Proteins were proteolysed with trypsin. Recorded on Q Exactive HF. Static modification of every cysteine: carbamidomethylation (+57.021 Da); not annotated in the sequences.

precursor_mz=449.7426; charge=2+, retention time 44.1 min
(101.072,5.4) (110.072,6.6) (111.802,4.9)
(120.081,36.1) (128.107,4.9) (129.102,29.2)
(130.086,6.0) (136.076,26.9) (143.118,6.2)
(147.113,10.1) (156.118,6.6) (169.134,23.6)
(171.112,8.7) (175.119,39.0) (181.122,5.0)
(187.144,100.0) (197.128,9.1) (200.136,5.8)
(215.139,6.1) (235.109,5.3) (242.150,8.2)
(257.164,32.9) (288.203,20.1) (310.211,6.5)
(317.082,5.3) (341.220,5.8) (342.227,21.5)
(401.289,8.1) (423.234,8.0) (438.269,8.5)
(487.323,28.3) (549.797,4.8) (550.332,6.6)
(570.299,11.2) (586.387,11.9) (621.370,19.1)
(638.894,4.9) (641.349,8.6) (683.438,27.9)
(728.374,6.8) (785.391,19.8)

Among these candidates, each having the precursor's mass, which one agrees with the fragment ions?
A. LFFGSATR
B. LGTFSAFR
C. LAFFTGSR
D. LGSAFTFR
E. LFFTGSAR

Pick D, LGSAFTFR. The b and y ion matches total 2 for A, 4 for B, 2 for C, 7 for D and 2 for E.

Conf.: confident, 99%
Assignments: 120.081 = immonium F, 143.118 = a2, 171.112 = b2, 175.119 = y1, 423.234 = y3, 570.299 = y4, 641.349 = y5, 728.374 = y6, 785.391 = y7